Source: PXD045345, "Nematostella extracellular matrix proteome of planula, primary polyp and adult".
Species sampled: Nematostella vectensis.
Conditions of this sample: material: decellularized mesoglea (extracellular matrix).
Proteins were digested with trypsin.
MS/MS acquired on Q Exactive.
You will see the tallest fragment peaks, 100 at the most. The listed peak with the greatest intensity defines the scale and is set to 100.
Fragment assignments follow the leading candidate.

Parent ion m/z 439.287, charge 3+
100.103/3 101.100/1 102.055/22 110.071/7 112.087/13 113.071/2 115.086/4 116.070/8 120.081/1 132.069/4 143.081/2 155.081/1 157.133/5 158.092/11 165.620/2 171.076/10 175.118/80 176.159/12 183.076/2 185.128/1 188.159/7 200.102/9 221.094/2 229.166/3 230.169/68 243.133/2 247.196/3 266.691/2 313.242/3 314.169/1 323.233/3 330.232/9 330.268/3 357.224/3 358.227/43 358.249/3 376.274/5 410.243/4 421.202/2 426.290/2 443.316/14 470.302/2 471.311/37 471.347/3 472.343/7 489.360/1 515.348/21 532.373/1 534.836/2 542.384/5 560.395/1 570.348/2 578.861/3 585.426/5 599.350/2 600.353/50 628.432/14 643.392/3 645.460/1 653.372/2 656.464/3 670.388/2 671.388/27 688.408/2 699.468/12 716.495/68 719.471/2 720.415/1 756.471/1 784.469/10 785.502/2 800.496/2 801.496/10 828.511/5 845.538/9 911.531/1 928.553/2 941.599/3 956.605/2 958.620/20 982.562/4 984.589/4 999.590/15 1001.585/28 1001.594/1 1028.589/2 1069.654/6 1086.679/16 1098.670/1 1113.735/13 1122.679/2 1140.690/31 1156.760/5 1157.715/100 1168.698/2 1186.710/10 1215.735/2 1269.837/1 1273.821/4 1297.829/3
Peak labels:
y(1): 175.118
y(2): 532.373
y(2)^2: 266.691
y(3): 645.460
y(3)^2: 323.233
y(4): 716.495
y(5): 845.538
y(6): 958.620
b(1): 358.227
b(2): 471.311
b(3): 600.353
b(4): 671.388
b(5): 784.469
y(1)-NH3: 158.092
y(2)-NH3: 515.348
y(3)-NH3: 628.432
y(4)-NH3: 699.468
y(5)-NH3: 828.511
y(6)-NH3: 941.599
a(1): 330.232
a(2): 443.316
a(4): 643.392
int(AL-CO): 157.133
int(AL): 185.128
int(IE): 243.133
int(IEA): 314.169
int(LK(tmt)): 471.347
int(ALK(tmt)): 542.384
imm. E: 102.055
imm. R-NH3: 112.087
intact tag: 230.169
ID: (tmt)-QIEALK(tmt)R - 99%
Modifications: a TMT 6/10/11-plex tag on the N-terminus and a TMT 6/10/11-plex tag on K6; Calculated mass: 1314.8389 Da; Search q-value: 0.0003; From protein: Sec1 family domain-containing protein 1 (NEMVEDRAFT_v1g193946, A7SV88); Organism: Nematostella vectensis; Precursor neutral mass: 1314.839 Da; Order not fixed by the main ion series: none